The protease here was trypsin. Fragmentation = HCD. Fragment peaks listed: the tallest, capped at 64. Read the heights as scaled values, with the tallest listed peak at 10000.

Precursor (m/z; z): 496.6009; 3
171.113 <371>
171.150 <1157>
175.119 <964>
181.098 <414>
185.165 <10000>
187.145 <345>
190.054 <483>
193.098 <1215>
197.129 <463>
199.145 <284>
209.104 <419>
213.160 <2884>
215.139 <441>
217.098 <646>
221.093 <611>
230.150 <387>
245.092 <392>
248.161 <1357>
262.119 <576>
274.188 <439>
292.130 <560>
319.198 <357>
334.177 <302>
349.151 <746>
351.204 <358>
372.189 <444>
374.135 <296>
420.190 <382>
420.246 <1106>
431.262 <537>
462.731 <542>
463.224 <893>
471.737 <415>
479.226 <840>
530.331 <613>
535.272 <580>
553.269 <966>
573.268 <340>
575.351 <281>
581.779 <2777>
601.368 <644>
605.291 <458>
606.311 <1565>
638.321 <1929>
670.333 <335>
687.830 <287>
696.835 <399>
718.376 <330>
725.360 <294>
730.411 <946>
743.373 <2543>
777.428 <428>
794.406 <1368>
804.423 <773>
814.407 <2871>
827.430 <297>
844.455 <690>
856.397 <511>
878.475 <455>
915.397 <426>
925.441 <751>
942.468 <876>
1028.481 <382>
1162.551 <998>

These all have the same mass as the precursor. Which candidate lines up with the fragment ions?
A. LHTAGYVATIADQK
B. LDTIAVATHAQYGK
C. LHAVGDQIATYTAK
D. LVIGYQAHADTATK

Choice D (LVIGYQAHADTATK). b and y ions matched: 0 for A, 0 for B, 1 for C and 15 for D.

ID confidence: 99%
Annotation: 171.113 (int. IG), 185.165 (a2), 193.098 (int. GY-CO), 209.104 (int. AH), 213.160 (b2), 221.093 (int. GY), 230.150 (y2-H2O), 248.161 (y2), 292.130 (int. YQ), 319.198 (y3), 334.177 (int. IGY), 349.151 (int. GYQ), 372.189 (y7(2+)), 420.190 (int. GYQA), 420.246 (y4), 462.731 (y9-H2O(2+)), 463.224 (y9-NH3(2+)), 471.737 (y9(2+)), 535.272 (y5), 553.269 (y10(2+)), 573.268 (y11-NH3(2+)), 581.779 (y11(2+)), 606.311 (y6), 638.321 (y12(2+)), 725.360 (y7-H2O), 743.373 (y7), 814.407 (y8), 925.441 (y9-NH3), 942.468 (y9), 1162.551 (y11)